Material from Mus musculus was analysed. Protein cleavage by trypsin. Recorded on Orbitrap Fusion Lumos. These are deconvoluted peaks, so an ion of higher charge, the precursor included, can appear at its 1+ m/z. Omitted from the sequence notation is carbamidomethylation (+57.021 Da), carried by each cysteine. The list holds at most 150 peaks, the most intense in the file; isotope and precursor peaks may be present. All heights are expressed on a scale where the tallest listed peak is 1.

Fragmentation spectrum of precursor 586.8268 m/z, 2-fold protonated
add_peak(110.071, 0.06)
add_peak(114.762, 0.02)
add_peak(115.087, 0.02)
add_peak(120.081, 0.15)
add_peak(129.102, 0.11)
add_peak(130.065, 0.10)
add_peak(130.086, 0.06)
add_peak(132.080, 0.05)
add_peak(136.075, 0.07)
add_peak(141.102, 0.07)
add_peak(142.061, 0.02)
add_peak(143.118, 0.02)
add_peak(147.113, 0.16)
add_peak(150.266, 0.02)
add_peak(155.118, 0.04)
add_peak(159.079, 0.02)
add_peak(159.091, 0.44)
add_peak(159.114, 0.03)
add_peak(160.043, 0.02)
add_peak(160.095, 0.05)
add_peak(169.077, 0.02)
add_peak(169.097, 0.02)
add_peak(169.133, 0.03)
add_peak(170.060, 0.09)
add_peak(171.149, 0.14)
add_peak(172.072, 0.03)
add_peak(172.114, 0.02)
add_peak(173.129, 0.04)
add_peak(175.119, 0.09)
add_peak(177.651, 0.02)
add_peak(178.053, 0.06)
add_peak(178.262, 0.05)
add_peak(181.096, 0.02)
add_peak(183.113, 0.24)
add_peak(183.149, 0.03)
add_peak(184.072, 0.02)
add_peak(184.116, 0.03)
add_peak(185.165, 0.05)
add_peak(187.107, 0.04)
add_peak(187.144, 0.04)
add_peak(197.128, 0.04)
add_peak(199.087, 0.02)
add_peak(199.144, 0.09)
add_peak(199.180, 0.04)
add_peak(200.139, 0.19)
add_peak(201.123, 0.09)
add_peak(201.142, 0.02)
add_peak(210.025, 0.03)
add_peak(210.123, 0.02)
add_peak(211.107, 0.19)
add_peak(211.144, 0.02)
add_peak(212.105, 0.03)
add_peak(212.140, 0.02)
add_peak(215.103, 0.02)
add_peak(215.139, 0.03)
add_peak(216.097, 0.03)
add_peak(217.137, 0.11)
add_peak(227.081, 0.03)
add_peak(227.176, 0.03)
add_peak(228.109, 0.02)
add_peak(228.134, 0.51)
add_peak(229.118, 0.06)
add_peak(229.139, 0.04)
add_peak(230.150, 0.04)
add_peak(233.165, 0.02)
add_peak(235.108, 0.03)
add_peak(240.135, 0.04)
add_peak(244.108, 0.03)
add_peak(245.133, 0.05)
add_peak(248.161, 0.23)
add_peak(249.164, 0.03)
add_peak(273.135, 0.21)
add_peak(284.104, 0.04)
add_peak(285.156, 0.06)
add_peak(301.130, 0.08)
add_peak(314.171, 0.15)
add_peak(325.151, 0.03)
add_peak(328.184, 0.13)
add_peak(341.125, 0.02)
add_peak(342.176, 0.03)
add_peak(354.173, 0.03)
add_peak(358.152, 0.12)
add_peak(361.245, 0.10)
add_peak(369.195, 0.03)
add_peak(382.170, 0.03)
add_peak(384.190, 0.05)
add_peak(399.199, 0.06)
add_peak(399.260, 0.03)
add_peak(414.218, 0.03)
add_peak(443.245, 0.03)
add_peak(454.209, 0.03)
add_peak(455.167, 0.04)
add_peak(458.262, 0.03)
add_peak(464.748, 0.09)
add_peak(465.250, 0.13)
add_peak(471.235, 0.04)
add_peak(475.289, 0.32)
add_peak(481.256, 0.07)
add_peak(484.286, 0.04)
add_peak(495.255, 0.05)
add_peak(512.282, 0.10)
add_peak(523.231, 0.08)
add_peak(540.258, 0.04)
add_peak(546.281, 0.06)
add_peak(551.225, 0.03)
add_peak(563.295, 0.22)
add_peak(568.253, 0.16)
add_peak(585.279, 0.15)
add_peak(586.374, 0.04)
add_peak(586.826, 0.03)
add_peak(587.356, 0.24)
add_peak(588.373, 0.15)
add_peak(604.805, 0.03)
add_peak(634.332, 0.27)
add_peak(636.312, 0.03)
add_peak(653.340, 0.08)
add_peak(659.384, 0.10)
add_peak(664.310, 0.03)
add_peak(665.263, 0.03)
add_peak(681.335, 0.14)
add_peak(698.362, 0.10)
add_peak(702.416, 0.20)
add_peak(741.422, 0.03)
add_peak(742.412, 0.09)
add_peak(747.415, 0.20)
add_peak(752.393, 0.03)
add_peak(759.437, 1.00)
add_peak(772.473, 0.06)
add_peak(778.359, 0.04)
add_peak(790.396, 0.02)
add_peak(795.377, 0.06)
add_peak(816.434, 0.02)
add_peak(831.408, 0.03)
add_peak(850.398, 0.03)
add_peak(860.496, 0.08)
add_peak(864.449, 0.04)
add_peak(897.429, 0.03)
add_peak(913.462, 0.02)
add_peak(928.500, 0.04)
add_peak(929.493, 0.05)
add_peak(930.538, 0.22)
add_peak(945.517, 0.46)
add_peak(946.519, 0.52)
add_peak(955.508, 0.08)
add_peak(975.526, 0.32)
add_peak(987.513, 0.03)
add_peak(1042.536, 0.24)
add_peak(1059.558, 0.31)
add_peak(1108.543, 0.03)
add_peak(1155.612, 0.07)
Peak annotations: y1 147.11, y2 248.16, y3 361.25, y4 475.29, y6 702.42, y7 759.44, y8 945.52, y9 1059.56, b2 228.13, b3 414.22, b4 471.24, b6 698.36, y1-H2O 129.10, y1-NH3 130.09, y2-H2O 230.15, y4-NH3 458.26, y7-H2O 741.42, y7-NH3 742.41, y8-NH3(2+) 464.75, y9-NH3 1042.54, b2-H2O 210.12, b2-NH3 211.11, b4-NH3 454.21, b5-NH3 568.25, b6-NH3 681.34, b7-NH3 795.38, a2 200.14, prec(2+) 586.83, internal GN 172.07, internal IT-CO 187.14, internal IT-H2O 197.13, internal IT 215.14, internal WG 244.11, internal NW-CO 273.14, internal GNI 285.16, internal NW 301.13, internal NIN 342.18, internal NWG 358.15, internal GNIN 399.20, imm(W) 159.09, imm(W) iso1 160.10, a2 iso1 201.14, b2 iso1 229.14, y2 iso1 249.16, y8 iso1 946.52
Match: INWGNINITK [99%]
Molecular formula: C53H85N15O15; Precursor mass error: +3.5 ppm; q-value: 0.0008; Measured neutral mass: 1171.639 Da; Peptide ends: one end was not made by the enzyme; Order taken from the database: N5-I6